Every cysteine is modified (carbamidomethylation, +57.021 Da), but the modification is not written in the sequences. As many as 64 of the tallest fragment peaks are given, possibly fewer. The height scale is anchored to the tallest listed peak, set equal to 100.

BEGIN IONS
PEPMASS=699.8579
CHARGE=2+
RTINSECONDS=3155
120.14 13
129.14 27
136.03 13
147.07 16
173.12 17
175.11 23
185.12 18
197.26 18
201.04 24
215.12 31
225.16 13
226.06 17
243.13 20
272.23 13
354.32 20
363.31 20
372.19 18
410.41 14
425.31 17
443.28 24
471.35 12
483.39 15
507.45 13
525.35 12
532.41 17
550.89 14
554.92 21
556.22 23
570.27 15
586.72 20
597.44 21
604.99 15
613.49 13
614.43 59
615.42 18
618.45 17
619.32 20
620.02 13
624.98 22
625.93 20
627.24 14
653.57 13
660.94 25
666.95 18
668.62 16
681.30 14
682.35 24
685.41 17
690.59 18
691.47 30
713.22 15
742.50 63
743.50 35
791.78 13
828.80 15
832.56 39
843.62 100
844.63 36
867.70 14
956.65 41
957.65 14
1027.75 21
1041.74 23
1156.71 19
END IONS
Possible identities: {"ELEAERGREGPR": "99%"}
PTMs: none; Calculated mass: 1397.7011 Da; Precursor error: +0.1 ppm; Share of listed intensity explained: 27%; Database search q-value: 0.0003; Protein match: Cwf21 protein (TGME49_282140, S8F6P8); Location: 301-312; Organism: Toxoplasma gondii; Neutral mass: 1397.701 Da
Assigned peaks: y5 (614.43); y8 (956.65); a2 (215.12); b4 (443.28); y1 (175.11); y9 (1027.75); y5-NH3 (597.44); b3-H2O (354.32); b2 (243.13); y10 (1156.71); y5 iso1 (615.42); b3 (372.19); b4-H2O (425.31); y8 iso1 (957.65); y2 (272.23); b2-H2O (225.16)

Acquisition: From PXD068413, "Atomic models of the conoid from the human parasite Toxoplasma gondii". Material from Toxoplasma gondii was analysed. The protein sample was treated with trypsin for digestion. Data were collected on Orbitrap Eclipse. Fragment tolerance: 0.5 m/z.